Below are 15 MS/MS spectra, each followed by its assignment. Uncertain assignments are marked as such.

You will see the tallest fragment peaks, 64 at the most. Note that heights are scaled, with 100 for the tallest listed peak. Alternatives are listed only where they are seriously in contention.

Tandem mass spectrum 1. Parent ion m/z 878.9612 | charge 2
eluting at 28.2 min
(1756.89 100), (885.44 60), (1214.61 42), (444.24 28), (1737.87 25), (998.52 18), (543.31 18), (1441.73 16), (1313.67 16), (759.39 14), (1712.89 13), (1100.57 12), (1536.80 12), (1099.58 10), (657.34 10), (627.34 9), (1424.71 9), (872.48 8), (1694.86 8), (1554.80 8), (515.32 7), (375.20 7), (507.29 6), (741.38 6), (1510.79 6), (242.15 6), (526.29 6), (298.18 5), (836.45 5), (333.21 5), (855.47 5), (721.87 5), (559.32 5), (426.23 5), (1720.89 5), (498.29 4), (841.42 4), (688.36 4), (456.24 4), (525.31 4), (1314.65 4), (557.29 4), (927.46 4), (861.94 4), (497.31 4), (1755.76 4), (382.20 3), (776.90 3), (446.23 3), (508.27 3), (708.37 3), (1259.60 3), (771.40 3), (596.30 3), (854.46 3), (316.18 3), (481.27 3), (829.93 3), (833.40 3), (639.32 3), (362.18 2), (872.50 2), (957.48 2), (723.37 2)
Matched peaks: 375.20 y3 +AER | 446.23 y4 +A | 559.32 y5 +L | 688.36 y6 +E | 771.40 y7 +T[-18.0106] | 885.44 y8 +N | 998.52 y9 +L | 1099.58 y10 +T | 1214.61 y11 +D | 1313.67 y12 +V | 657.34 y12^2 | 1441.73 y13 +Q | 1554.80 y14 +L | 316.18 b3 +TTL | 444.24 b4 +Q | 543.31 b5 +V | 759.39 b7 +DT | 872.48 b8 +L | 1424.71 y13-NH3 | 1536.80 y14-H2O | 298.18 b3-H2O | 426.23 b4-H2O | 525.31 b5-H2O | 526.29 b5-NH3 | 741.38 b7-H2O | 854.46 b8-H2O | 515.32 a5 | 242.15 internal LQ | 456.24 internal LQVD
Peptide matches:
- TTLQVDTLNT[-18.0106]ELAAER - 90%
Precursor mass error: +4.3 ppm; Matched intensity: 55%; Organism: Mus musculus; Neutral mass: 1755.908 Da

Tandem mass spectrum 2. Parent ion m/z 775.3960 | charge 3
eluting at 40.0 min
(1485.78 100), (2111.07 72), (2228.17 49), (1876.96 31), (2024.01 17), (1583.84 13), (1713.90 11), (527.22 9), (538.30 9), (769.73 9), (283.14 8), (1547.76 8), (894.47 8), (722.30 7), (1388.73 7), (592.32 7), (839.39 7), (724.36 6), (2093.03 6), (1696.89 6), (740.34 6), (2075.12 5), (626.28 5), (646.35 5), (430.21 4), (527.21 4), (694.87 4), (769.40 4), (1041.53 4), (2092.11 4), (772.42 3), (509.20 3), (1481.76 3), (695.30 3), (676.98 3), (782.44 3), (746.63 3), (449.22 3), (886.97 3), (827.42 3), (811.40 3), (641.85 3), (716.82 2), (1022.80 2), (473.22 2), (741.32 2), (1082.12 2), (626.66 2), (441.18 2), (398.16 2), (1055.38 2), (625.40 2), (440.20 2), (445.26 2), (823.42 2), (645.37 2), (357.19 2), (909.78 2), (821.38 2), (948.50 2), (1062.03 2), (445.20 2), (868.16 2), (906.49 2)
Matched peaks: 538.30 y4 | 724.36 y6 +AD | 894.47 y8 +AV | 1041.53 y9 +F | 646.35 y11^2 +HL | 1388.73 y12 +P | 694.87 y12^2 | 1485.78 y13 +P | 1713.90 y15 +EV | 1876.96 y16 +Y | 2024.01 y17 +F | 2111.07 y18 +S | 839.39 b7 | 1696.89 y15-NH3 | 2093.03 y18-H2O | 283.14 b3-H2O | 430.21 b4-H2O | 722.30 b6-H2O | 821.38 b7-H2O | 827.42 b15-H2O^2 | 811.40 a7 | 769.40 p-H2O^3 | 769.73 p-NH3^3 | 445.26 internal PPHL | 527.21 internal SFYE | 592.32 internal PPHLF
Peptide matches:
- [+57.0215]-GVSFYEVPPHLFAVADTVYR - 70%
Neutral mass: 2323.166 Da

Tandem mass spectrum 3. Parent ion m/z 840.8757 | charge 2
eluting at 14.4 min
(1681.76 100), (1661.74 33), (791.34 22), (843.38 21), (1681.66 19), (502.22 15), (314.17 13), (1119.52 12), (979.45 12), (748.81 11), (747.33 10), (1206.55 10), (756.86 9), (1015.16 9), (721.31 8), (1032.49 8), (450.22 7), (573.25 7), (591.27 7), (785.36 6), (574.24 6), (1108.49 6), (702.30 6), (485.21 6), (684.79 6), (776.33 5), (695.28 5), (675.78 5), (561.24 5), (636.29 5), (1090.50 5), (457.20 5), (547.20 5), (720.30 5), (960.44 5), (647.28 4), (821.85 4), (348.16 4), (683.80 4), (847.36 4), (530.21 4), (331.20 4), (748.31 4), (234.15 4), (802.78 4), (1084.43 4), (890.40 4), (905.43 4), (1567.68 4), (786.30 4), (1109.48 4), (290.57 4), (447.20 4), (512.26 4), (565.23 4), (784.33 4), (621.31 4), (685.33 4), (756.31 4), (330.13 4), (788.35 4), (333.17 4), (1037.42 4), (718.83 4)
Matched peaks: 234.15 y2 +SK | 450.22 y4 +DT | 636.29 y5 +W | 979.45 y8 +SQQ | 1108.49 y9 +E | 502.22 b4 | 573.25 b5 +A | 702.30 b6 +E | 747.33 y6-NH3 | 1090.50 y9-H2O
Peptide matches:
- [+57.0215]-VSEEAESQQWDTSK - 25%
- VSE[+57.0215]EAESQQWDTSK - 5%
- VSEE[+57.0215]AESQQWDTSK - 5%
Neutral mass: 1679.737 Da

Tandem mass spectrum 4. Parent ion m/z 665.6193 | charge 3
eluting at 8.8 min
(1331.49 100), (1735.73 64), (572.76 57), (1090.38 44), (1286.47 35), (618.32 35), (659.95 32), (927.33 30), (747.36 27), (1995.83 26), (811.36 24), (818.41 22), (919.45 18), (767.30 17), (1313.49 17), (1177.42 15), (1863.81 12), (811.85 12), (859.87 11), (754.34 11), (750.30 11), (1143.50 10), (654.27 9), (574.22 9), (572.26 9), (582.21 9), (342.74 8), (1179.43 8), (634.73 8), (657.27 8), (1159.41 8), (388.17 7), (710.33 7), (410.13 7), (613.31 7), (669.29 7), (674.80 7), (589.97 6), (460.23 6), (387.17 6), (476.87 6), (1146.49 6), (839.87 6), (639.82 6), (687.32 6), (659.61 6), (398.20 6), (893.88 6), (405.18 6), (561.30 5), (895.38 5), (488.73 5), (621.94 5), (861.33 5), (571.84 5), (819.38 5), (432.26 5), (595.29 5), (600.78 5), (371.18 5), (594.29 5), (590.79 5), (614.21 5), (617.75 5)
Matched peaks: 432.26 y3 +EKR | 561.30 y4 +E | 618.32 y5 +G | 747.36 y6 +E | 818.41 y7 +A | 919.45 y8 +T | 460.23 y8^2 | 674.80 y11^2 +ENE[+57.0215] | 710.33 y12^2 +A | 811.36 y14^2 +DS | 1735.73 y15 +N | 1863.81 y16 +Q | 621.94 y16^3 | 859.87 y15-NH3^2 | 659.61 p-H2O^3 | 659.95 p-NH3^3
Peptide matches:
- MQNDSAENE[+57.0215]TAEGEEKR - 40%
- MQNDSAE[+57.0215]NETAEGEEKR - 30%
Neutral mass: 1993.836 Da

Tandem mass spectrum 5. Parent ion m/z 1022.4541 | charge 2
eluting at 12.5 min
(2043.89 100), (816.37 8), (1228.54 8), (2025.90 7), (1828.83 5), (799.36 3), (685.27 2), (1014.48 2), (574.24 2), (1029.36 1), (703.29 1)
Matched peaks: 1228.54 y10 | 1828.83 y16 | 574.24 b6 | 703.29 b7 +E | 816.37 b8 +I | 685.27 b7-H2O | 799.36 b8-NH3 | 2043.89 p
Peptide matches:
- SQEGTAEIPAEC[+71.0371]QEEHSK - 35%
Neutral mass: 2042.894 Da

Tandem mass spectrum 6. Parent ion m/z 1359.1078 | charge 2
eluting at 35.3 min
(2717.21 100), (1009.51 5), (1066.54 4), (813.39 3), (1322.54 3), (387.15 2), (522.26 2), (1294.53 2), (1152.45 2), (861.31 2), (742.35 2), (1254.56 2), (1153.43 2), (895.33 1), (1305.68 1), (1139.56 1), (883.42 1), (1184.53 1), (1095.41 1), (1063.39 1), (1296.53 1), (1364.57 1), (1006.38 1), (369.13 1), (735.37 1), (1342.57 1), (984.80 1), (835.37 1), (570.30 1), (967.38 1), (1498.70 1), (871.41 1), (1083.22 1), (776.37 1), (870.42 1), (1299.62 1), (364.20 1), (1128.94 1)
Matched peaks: no assignments
Peptide matches: no confident match
Neutral mass: 2716.201 Da

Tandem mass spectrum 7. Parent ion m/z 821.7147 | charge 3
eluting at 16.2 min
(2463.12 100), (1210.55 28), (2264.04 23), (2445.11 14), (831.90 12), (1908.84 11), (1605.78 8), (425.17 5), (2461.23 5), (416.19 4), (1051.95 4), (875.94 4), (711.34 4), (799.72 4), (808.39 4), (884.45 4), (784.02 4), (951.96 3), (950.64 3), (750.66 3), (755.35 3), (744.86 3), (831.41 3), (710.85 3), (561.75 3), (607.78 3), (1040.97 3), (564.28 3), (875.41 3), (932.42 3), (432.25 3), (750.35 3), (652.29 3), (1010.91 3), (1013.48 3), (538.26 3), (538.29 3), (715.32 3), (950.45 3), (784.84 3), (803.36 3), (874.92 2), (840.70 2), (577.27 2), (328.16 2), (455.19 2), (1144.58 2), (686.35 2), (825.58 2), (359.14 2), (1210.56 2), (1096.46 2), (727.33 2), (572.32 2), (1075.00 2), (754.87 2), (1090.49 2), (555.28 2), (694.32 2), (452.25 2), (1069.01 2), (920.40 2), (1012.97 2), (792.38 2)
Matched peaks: 750.35 y7 | 1210.55 y11 | 710.85 y13^2 +PL | 831.41 y16^2 +GPS | 874.92 y17^2 +S | 1908.84 y18 +C[+57.0215] | 2264.04 y21 +QNL | 755.35 y21^3 | 328.16 b3 +AQQ | 555.28 b5 +NL | 715.32 b6 +C[+57.0215] | 1096.46 y10-NH3 | 538.26 b5-NH3 | 2463.12 p | 875.41 y17^2 iso1
Peptide matches:
- AQQNLC[+57.0215]SGPSPLPPEHSGTE[+57.0215]GSR - 25%
- AQQNLC[+57.0215]SGPSPLPPEH[+57.0215]SGTEGSR - 10%
Neutral mass: 2462.122 Da

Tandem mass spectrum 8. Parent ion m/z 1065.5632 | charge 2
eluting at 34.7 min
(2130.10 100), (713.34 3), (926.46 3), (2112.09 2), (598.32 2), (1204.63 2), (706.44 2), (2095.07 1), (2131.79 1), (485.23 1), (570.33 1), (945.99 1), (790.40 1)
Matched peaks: 790.40 y6 | 1204.63 y10 | 485.23 b4 | 598.32 b5 +L | 713.34 b6 +D | 926.46 b8 +NV | 570.33 a5 | 2130.10 p
Peptide matches:
- LQNELDNVSTLLEEAEK[+57.0215]K - 15%
- LQNELDNVSTLLE[+57.0215]EAEKK - 10%
- LQNELDNVSTLLEEAE[+57.0215]KK - 10%
- LQNELDNVSTLLEE[+57.0215]AEKK - 10%
Neutral mass: 2129.112 Da

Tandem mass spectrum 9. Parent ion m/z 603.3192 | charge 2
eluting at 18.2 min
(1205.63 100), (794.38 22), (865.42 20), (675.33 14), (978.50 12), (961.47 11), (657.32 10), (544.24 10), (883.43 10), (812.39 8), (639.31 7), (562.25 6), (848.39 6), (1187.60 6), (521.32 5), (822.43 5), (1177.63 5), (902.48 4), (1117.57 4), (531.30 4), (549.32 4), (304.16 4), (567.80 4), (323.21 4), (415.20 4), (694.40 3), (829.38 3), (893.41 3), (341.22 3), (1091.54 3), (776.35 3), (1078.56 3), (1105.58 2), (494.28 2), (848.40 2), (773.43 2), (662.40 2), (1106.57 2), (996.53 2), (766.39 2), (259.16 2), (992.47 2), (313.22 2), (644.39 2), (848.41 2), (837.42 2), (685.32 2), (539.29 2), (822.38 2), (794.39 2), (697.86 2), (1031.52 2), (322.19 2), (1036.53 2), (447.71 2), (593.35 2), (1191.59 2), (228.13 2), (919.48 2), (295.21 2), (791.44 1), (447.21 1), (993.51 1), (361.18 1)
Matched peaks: 304.16 y2 +ER | 415.20 y3 +E[-18.0106] | 544.24 y4 +E | 657.32 y5 +L | 794.38 y6 +H | 865.42 y7 +A | 978.50 y8 +L | 539.29 y9^2 +V | 567.80 y10^2 +G | 228.13 b3 +AGV | 341.22 b4 +L | 549.32 b6 +AH | 662.40 b7 +L | 791.44 b8 +E | 902.48 b9 +E[-18.0106] | 1031.52 b10 +E | 639.31 y5-H2O | 848.39 y7-NH3 | 961.47 y8-NH3 | 1117.57 y10-NH3 | 323.21 b4-H2O | 531.30 b6-H2O | 644.39 b7-H2O | 773.43 b8-H2O | 313.22 a4 | 521.32 a6 | 1205.63 p | 322.19 internal LAH
Peptide matches:
- AGVLAHLEE[-18.0106]ER - 80%
- AGVLAHLE[-18.0106]EER - 5%
Neutral mass: 1204.624 Da

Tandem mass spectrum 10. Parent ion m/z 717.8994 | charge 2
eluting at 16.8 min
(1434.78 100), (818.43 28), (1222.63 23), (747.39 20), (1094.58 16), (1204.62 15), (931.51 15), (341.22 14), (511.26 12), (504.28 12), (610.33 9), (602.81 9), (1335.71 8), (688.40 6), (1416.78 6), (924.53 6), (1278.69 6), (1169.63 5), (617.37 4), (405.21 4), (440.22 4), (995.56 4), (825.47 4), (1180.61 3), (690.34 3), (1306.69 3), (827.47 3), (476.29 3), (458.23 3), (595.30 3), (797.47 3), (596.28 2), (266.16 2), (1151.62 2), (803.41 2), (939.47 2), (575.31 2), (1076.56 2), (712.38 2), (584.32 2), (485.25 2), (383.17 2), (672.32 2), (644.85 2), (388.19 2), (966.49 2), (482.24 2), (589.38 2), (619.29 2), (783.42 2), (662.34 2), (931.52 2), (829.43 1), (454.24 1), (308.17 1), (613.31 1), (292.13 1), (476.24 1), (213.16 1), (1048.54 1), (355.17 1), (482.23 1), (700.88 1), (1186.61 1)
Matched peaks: no assignments
Peptide matches: unassigned
Neutral mass: 1433.784 Da

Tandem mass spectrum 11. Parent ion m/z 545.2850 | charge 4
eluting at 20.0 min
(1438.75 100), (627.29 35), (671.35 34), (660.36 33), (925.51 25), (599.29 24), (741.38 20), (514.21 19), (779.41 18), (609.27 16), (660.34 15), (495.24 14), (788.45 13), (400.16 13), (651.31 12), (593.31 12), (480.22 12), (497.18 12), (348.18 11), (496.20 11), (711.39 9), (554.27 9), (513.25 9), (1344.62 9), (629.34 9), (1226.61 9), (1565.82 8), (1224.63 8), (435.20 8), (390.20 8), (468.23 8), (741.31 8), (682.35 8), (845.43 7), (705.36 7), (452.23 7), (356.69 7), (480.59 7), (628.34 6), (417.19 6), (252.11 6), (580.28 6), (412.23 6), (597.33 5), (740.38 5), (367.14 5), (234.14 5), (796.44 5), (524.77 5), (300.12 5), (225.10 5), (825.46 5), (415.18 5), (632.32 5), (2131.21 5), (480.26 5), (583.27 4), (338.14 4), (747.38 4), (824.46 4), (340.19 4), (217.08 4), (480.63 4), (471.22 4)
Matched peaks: 234.14 y2 +SK | 660.36 y6 | 788.45 y7 +K | 925.51 y8 +H | 671.35 y12^2 | 1438.75 y13 +P | 480.26 y13^3 | 400.16 b3 +FN[+0.9840]H | 514.21 b4 +N | 627.29 b5 +L | 740.38 b6 +L | 824.46 y15-NH3^2 | 496.20 b4-H2O | 497.18 b4-NH3 | 609.27 b5-H2O | 599.29 a5 | 217.08 internal SE | 252.11 internal HN | 340.19 internal PEL | 367.14 internal N[+0.9840]HN | 415.18 internal PSET | 480.22 internal N[+0.9840]HNL | 651.31 internal PSETVH | 480.59 y13^3 iso1
Peptide matches:
- FN[+0.9840]HNLLPSETVHKPELSSK - 85%
- FNHN[+0.9840]LLPSETVHKPELSSK - 10%
Precursor mass error: -0.4 ppm; Matched intensity: 57%; Organism: Mus musculus; Neutral mass: 2177.111 Da

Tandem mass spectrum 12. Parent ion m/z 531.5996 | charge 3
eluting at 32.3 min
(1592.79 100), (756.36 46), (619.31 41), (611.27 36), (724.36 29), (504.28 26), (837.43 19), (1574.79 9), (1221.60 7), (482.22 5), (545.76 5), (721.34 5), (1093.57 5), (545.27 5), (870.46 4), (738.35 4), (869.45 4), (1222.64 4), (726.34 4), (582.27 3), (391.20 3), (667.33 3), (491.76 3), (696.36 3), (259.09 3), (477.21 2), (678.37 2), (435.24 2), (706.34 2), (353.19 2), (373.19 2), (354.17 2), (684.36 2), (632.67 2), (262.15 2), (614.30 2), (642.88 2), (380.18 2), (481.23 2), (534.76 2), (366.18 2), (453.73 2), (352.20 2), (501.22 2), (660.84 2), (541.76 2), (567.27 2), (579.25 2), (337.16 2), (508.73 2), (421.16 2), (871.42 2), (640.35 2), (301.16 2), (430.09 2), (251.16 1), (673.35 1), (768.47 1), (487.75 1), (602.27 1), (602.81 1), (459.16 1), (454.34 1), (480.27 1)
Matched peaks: 262.15 y2 +SR | 391.20 y3 +E | 504.28 y4 +L | 619.31 y5 +D | 756.36 y6 +H | 869.45 y7 +L | 491.76 y8^2 +I | 1093.57 y9 +E[-18.0106] | 611.27 b5 | 724.36 b6 +I | 837.43 b7 +L | 487.75 b8^2 +H | 545.27 b9^2 +D | 373.19 y3-H2O | 602.27 y5-NH3 | 738.35 y6-H2O | 602.81 y10-H2O^2 | 353.19 b3-H2O | 354.17 b3-NH3 | 482.22 b4-H2O | 706.34 b6-H2O | 696.36 a6 | 1592.79 p | 366.18 internal LHD | 545.76 b9^2 iso1
Peptide matches:
- QELEE[-18.0106]ILHDLESR - 70%
- QELE[-18.0106]EILHDLESR - 15%
Organism: Mus musculus; Neutral mass: 1591.777 Da

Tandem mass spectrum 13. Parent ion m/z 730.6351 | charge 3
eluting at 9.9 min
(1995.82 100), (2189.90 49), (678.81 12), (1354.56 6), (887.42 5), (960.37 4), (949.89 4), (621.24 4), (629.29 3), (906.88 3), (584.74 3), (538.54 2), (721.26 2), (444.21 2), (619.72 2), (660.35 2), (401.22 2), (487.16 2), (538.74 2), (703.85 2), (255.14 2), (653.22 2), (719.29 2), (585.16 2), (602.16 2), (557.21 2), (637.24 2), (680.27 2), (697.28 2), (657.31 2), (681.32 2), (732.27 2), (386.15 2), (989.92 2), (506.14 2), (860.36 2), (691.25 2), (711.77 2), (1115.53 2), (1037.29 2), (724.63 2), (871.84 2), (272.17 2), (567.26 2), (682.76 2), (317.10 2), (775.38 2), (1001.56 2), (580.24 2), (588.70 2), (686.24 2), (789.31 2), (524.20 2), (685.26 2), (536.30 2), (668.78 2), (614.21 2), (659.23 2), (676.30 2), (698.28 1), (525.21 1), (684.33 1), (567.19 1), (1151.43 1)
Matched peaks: 272.17 y2 +PR | 401.22 y3 +E | 887.42 y9 | 444.21 y9^2 | 584.74 y12^2 +GSD[+21.9819] | 1354.56 y14 +EG | 949.89 y20^2 | 1995.82 y21 +P | 255.14 y2-NH3 | 668.78 y14-H2O^2 | 989.92 y21-NH3^2 | 724.63 p-H2O^3 | 2189.90 p
Peptide matches:
- GHPSAGAEEEGGSDGSAAEAEPR, carrying a sodium ion in place of a proton (+21.982 Da) at an undetermined site - 35%
Neutral mass: 2188.883 Da

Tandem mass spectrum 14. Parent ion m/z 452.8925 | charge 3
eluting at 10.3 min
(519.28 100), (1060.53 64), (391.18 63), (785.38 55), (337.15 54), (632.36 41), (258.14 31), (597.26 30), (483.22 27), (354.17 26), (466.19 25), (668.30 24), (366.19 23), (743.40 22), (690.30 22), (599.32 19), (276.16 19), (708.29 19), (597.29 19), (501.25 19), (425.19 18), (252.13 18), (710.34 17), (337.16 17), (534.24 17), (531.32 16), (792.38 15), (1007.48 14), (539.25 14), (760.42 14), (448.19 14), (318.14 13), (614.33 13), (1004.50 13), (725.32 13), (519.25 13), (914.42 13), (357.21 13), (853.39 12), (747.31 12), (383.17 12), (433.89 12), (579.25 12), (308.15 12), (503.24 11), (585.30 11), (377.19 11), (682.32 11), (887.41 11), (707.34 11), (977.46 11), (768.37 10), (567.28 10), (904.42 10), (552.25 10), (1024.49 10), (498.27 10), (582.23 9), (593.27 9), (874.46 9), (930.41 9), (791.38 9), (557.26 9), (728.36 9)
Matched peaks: 276.16 y2 +EK | 391.18 y3 +D | 519.28 y4 +K | 632.36 y5 +I | 760.42 y6 +Q | 874.46 y7 +N | 1060.53 y9 +GE | 433.89 y12^3 +GS[-18.0106]L | 483.22 b6 | 597.26 b7 +N | 725.32 b8 +Q | 258.14 y2-H2O | 743.40 y6-NH3 | 579.25 b7-H2O | 708.29 b8-NH3 | 357.21 internal IKD
Peptide matches:
- GGS[-18.0106]LGENQIKDEK - 80%
Neutral mass: 1355.656 Da

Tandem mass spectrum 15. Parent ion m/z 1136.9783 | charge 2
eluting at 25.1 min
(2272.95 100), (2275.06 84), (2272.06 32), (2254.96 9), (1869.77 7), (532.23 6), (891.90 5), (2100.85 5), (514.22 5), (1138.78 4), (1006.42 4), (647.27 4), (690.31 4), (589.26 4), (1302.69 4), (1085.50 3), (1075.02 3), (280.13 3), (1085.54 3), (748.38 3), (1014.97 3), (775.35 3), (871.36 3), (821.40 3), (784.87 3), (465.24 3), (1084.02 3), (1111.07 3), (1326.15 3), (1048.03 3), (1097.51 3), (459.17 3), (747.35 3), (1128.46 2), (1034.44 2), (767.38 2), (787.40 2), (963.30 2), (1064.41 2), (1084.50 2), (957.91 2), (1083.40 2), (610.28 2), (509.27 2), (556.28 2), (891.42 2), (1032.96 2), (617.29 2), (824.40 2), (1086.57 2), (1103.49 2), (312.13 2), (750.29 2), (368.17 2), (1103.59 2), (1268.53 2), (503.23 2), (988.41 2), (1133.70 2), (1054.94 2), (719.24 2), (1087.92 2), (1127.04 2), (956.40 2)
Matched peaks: no assignments
Peptide matches: unidentified
Neutral mass: 2271.942 Da

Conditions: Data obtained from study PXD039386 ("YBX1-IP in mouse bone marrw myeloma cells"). Species: Mus musculus. The sample: material: bone marrow myeloma cells; treatment: immunoprecipitation with anti-YBX1 antibody; extract: YBX1 immunoprecipitate, in-gel trypsin digest. Digestion enzyme: trypsin. MS/MS on Q Exactive HF, fragmentation by CID.